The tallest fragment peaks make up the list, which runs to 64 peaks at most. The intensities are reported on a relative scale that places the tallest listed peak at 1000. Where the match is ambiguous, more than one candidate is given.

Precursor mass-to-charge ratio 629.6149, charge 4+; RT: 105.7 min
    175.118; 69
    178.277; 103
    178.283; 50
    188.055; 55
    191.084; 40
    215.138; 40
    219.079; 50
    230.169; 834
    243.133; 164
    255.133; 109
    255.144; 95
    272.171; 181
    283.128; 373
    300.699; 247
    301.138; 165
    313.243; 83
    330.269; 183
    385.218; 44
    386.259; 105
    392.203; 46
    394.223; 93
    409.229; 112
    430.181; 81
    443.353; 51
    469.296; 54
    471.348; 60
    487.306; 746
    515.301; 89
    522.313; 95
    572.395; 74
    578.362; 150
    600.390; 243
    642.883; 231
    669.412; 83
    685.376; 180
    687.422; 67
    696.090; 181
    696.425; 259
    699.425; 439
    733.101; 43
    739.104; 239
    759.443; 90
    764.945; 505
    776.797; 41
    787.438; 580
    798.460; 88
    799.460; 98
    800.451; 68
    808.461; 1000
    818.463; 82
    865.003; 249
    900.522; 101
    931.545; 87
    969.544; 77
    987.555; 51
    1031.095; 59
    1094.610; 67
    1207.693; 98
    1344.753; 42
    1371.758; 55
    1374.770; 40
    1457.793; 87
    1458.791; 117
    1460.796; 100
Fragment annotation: 175.118 -> y1, 191.084 -> int(SM-CO), 215.138 -> int(IE-CO), 219.079 -> int(SM), 230.169 -> cleaved tag, 243.133 -> int(IE), 255.144 -> y2-NH3, 272.171 -> y2, 385.218 -> b4-H2O(2+), 392.203 -> y3-NH3, 394.223 -> b4(2+), 409.229 -> y3, 443.353 -> int(K(tmt)I-CO), 469.296 -> int(EK(tmt)-H2O), 471.348 -> int(K(tmt)I), 487.306 -> int(EK(tmt)), 522.313 -> y4, 578.362 -> y7(2+), 600.390 -> int(LEK(tmt)), 642.883 -> y8(2+), 685.376 -> y5, 699.425 -> y9(2+), 759.443 -> a4, 764.945 -> y10(2+), 787.438 -> b4, 798.460 -> y6, 799.460 -> y11-H2O(2+), 808.461 -> y11(2+), 865.003 -> y12(2+), 900.522 -> b5, 969.544 -> b6-H2O, 987.555 -> b6
Match: (tmt)-SIEK(succ)ISMLEK(tmt)IYIHPR
Reliability: probable, 90%
Also possible: n/a
Modifications: a TMT 6/10/11-plex tag on the N-terminus, succinylation on K4 and a TMT 6/10/11-plex tag on K10
Formula: C109[13C]8H193N25[15N]2O31S
Calculated mass: 2514.4286 Da
Intensity explained: 66%
Cleavages seen: 12 of 15
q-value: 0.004
Protein: Prothrombin (F2, A0A8C0SEK6)
Position in protein: 485-500

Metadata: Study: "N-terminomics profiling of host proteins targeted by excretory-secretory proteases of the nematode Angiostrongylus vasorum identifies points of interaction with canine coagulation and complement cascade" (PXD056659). Species listed for the study: Canis lupus familiaris and Angiostrongylus vasorum. Conditions of this sample: material: plasma (citrate); health: healthy; tmt channels: Angiostrongylus vasorum ESP-treated and PBS control, 5 dogs each; extract: post-polymer N-terminal peptides (TAILS). The peptides result from digestion with trypsin. Fragment spectra were generated by HCD and measured on Orbitrap Fusion Lumos.